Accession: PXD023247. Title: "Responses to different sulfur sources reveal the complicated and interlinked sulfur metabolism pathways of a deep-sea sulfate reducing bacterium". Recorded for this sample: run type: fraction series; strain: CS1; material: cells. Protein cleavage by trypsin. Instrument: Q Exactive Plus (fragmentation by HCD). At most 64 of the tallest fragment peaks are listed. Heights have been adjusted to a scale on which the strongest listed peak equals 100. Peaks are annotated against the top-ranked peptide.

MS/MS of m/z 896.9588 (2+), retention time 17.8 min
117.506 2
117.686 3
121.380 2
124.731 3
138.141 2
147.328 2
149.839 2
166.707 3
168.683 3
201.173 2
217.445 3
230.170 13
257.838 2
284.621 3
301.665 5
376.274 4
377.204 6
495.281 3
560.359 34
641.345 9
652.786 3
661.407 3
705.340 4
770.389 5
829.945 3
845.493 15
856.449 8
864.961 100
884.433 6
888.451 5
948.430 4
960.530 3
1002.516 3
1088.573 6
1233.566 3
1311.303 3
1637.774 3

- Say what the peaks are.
  376.274 [y1 +K[+229.1629]] | 560.359 [y3 +PS] | 661.407 [y4 +T] | 845.493 [y6 +PS] | 1088.573 [y8 +EN] | 377.204 [b1 +[+229.1629]-M[+15.9949]] | 705.340 [b4 +NVD] | 948.430 [b6 +EN] | 1233.566 [b9 +PST] | 641.345 [b4-64] | 770.389 [b5-64] | 884.433 [b6-64] | 864.961 [parent-64(2+)] | 888.451 [parent-17(2+)] | 230.170 [intact tag]

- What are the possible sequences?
  1. [+229.1629]-M[+15.9949]NVDENPSTPSK[+229.1629]: almost certain, 99%

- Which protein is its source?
  Thioredoxin (trxA, A0A6P1ZII2), residues 56 to 67.

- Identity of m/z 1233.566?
  The peak at m/z 1233.566 is b9: the first 9 residues (MNVDENPST), charge 1+.

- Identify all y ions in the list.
  y1, y3, y4, y6 and y8.